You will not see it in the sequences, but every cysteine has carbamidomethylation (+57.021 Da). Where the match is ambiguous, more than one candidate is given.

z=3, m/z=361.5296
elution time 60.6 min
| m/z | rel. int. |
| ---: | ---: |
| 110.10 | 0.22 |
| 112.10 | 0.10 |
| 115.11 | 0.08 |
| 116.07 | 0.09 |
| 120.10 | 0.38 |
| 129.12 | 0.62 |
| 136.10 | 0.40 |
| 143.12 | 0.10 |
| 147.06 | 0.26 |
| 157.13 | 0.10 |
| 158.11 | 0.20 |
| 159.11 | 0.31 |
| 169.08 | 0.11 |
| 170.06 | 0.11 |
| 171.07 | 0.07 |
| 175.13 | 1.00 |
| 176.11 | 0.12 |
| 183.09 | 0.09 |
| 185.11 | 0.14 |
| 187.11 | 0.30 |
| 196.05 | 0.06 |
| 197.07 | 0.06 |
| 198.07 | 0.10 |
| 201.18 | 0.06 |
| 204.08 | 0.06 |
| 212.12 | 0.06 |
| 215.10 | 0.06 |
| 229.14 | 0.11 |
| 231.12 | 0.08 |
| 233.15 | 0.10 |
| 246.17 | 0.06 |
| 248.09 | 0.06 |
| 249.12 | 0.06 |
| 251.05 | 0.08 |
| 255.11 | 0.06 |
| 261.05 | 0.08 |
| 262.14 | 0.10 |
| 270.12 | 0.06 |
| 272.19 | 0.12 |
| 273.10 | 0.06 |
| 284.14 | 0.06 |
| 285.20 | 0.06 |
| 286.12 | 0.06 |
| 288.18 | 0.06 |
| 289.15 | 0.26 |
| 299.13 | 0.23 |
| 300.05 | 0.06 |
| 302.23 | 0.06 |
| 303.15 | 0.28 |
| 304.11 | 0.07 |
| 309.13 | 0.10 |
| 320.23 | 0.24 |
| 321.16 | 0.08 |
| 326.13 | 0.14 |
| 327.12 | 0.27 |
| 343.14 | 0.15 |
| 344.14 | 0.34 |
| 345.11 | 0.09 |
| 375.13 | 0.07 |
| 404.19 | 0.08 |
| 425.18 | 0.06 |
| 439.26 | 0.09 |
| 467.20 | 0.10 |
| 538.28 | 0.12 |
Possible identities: {"YRFVIDNR": "almost certain, 98%"}
Precursor mass error: +0.1 ppm | Intensity explained: 35% | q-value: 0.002 | Protein's organism: Escherichia coli | Residues whose order the peaks leave open: Y1-R2, V4-I5
Fragment matches: 120.10 -> imm F | 136.10 -> imm Y | 157.13 -> y(1)-18 | 158.11 -> y(1)-17 | 175.13 -> y(1) | 272.19 -> y(2)-17 | 289.15 -> y(2) | 303.15 -> b(2)-17 | 320.23 -> b(2) | 404.19 -> y(3) | 439.26 -> a(3) | 467.20 -> b(3)

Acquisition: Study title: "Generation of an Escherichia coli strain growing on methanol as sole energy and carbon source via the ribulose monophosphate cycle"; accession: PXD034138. Organism: Escherichia coli. The sample: material: cells. The digesting enzyme was trypsin. For these measurements the instrument was Orbitrap Fusion Lumos. Fragments were measured at unit resolution, so match them within 0.5 m/z.